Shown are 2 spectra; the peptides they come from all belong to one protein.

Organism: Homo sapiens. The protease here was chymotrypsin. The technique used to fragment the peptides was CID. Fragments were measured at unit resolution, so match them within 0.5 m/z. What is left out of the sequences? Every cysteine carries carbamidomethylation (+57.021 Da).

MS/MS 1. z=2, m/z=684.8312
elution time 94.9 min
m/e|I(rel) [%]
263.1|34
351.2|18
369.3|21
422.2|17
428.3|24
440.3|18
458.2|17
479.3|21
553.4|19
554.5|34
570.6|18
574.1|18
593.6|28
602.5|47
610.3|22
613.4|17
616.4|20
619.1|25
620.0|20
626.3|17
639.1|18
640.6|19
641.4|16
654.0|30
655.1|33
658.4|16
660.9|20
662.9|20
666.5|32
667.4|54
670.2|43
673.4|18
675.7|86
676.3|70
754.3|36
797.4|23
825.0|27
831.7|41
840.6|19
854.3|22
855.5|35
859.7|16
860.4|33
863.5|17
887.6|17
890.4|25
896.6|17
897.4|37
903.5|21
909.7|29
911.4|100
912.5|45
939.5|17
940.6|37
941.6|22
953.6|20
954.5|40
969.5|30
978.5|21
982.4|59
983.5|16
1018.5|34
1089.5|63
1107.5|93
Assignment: SISVAGGGGGFGAAGGF (confident)
Peaks accounted for:
  351.2 y4
  422.2 y5 +A
  479.3 y6 +G
  626.3 y7 +F
  797.4 y10 +GGG
  854.3 y11 +G
  911.4 y12 +G
  982.4 y13 +A
  458.2 b5
  890.4 b11
  1018.5 b13 +GA
  1089.5 b14 +A
  369.3 b4-18
  440.3 b5-18
  675.7 precursor-18(2+)
  912.5 y12 isotope
  983.5 y13 isotope

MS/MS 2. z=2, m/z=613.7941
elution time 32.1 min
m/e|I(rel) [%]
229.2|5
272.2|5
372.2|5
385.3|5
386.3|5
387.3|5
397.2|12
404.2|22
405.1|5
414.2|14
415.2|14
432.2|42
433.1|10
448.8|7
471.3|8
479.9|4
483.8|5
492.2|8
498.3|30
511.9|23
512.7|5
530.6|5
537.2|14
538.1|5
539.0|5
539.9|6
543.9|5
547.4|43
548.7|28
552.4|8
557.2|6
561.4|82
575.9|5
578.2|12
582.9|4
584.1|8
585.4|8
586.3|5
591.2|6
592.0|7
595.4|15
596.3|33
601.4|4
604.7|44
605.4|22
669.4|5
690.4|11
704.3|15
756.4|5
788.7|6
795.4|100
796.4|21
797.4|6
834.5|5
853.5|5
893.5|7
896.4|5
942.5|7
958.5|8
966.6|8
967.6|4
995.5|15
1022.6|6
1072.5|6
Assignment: GPGGYPGGIHEVS (confident)
Peaks accounted for:
  471.3 y4
  795.4 y8
  958.5 y9 +Y
  479.9 y9(2+)
  1072.5 y11 +GG
  537.2 y11(2+)
  585.4 y12(2+) +P
  432.2 b5
  756.4 b9
  893.5 b10 +H
  1022.6 b11 +E
  511.9 b11(2+)
  561.4 b12(2+) +V
  414.2 b5-18
  404.2 a5
  604.7 precursor-18(2+)
  433.1 b5 isotope
  796.4 y8 isotope

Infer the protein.
Keratin, type II cytoskeletal 2 epidermal (KRT2, P35908).

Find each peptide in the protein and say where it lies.
SISVAGGGGGFGAAGGF (73-89), GPGGYPGGIHEVS (142-154).

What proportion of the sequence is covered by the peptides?
5% (30 of 639 residues).